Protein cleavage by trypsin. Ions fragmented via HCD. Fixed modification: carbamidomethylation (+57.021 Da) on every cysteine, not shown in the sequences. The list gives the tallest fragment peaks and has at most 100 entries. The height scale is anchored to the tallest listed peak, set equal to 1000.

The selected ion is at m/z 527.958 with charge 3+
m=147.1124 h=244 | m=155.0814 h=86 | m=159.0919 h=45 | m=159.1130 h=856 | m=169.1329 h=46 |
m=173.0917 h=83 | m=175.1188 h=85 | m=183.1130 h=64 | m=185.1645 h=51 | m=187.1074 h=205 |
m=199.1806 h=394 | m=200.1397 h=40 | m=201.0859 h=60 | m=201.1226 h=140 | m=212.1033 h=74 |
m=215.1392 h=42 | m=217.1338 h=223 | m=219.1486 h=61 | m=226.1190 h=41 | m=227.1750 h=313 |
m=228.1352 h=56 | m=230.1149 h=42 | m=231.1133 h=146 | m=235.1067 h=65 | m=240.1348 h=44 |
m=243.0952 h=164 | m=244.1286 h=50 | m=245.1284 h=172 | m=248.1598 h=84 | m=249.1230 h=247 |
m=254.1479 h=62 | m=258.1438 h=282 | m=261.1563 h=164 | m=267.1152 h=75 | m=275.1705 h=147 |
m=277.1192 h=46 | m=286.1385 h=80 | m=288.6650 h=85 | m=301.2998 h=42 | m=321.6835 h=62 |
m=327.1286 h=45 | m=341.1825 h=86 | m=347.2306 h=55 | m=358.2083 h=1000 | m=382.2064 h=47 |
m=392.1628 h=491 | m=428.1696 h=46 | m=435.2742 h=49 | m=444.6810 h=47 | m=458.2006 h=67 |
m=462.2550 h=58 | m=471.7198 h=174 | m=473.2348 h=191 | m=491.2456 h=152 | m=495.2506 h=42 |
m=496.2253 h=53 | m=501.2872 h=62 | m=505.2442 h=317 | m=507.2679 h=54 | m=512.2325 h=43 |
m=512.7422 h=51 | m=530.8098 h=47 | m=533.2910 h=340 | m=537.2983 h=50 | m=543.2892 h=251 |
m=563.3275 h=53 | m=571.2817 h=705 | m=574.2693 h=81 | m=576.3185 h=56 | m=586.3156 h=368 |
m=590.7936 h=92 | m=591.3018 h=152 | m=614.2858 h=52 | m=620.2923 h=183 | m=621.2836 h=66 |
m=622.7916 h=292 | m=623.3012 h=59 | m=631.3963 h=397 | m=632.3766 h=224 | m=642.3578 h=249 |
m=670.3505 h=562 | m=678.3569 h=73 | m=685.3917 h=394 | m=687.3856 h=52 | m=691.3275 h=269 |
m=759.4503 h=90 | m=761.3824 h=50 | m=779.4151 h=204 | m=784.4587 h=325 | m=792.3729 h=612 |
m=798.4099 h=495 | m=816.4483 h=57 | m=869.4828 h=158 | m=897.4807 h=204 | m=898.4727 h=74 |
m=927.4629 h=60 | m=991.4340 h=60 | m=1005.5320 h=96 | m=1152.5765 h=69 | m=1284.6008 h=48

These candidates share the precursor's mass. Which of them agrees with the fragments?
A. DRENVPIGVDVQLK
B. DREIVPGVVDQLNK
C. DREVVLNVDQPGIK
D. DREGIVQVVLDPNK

D
A count of matched b and y ions gives 2 for A, 2 for B, 2 for C and 12 for D.

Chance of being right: 99%
Explained peaks: 358.2083: y3 | 571.2817: b5 | 670.3505: b6 | 798.4099: b7 | 685.3917: y6 | 586.3156: y5 | 784.4587: y7 | 543.2892: a5 | 642.3578: a6 | 147.1124: y1 | 897.4807: b8 | 473.2348: y4 | 261.1563: y2 | 869.4828: a8 | 341.1825: y3-17 | 458.2006: b4 | 244.1286: y2-17 | 327.1286: int DPN
Probable co-eluting peptide: SVPFM(+15.99)LVTAESEQK (3+), giving 187.1074: b2 | 275.1705: y2 | 491.2456: y4 | 620.2923: y5 | 691.3275: y6 | 792.3729: y7